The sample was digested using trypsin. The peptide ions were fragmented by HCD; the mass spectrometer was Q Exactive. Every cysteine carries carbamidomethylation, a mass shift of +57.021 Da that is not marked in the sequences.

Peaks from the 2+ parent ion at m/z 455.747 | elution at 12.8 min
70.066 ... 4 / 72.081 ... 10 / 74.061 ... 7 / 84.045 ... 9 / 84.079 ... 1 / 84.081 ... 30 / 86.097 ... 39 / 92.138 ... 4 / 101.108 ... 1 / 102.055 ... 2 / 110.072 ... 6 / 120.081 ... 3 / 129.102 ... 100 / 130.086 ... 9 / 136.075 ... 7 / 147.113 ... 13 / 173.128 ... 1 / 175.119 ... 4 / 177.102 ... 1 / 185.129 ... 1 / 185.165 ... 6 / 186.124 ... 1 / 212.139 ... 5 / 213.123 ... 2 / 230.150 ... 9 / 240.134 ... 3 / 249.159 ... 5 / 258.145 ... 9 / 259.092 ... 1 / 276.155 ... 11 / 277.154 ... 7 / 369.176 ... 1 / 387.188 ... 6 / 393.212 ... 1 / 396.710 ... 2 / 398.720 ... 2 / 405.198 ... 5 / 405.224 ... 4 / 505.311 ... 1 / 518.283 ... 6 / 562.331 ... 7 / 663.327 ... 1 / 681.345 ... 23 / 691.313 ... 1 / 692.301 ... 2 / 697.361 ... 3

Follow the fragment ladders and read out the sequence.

Precursor record: m/z 455.747 | charge 2+ | neutral mass 909.479 Da.

y series (read from the C-terminus; start 19.018, water plus a proton):
y1 147.113: +128.095 = K
y2 276.155: +129.042 = E
y3 405.198: +129.043 = E
y4 518.283: +113.085 = L/I
y5 681.345: +163.062 = Y
From the final y ion to the full peptide (MH+): 229.14 = tentatively K + T, order unknown

Take a proton (1.007) as the start and read the b series from the N-terminus:
b2 230.150: +229.143 = tentatively K + T, order unknown
b3 393.212: +163.062 = Y

These steps get as far as <gap 229.143>YLEEK, leaving the gaps open. L = Leu or Ile.

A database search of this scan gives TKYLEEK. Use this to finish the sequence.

TK weighs 229.143, for the gap of 229.143.
Total: 909.481 Da calculated, 909.479 Da from the precursor.

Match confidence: confident
Identified fragments: 74.061 a(1)+, 84.045 imm E-H2O, 84.081 imm K-NH3, 86.097 imm L/I, 101.108 imm K, 102.055 imm E, 129.102 y(1)-H2O+, 130.086 y(1)-NH3+, 136.075 imm Y, 147.113 y(1)+, 212.139 b(2)-H2O+, 213.123 b(2)-NH3+, 230.150 b(2)+, 249.159 internal-YL-CO, 258.145 y(2)-H2O+, 259.092 internal-EE, 276.155 y(2)+, 277.154 internal-YL, 387.188 y(3)-H2O+, 393.212 b(3)+, 396.710 y(6)-NH3++, 405.198 y(3)+, 405.224 y(6)++, 518.283 y(4)+, 663.327 y(5)-H2O+, 681.345 y(5)+